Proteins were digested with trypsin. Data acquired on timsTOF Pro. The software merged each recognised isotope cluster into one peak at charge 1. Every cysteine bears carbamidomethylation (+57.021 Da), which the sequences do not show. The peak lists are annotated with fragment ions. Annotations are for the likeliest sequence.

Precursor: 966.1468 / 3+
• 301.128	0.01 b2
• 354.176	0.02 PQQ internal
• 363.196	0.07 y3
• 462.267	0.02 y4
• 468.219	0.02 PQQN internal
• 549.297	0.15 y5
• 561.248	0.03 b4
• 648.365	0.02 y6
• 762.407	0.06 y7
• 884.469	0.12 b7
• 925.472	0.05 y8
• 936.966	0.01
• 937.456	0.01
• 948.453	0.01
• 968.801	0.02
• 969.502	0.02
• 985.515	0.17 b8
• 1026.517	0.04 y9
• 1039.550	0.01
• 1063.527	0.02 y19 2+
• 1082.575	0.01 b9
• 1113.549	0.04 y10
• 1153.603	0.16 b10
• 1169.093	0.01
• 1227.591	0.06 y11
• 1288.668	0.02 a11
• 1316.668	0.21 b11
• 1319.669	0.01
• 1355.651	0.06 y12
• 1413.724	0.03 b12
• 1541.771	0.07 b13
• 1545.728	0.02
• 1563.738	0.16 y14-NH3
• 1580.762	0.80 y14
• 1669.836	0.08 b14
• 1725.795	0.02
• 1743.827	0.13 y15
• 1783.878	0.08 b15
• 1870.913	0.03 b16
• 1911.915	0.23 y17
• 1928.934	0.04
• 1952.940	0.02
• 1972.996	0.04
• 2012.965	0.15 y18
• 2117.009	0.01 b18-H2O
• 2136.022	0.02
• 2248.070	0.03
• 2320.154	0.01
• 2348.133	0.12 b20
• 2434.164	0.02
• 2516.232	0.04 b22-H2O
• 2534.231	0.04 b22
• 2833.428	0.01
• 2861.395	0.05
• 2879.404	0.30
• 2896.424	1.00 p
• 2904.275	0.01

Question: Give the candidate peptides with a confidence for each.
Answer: YHLM[+15.9949]PIITPAYPQQNSTYNVSVSTR
Assignment confidence: confident, 99%

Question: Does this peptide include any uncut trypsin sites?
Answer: No, none.

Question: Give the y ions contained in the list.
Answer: y3, y4, y5, y6, y7, y8, y9, y10, y11, y12, y14, y15, y17, y18 and y19.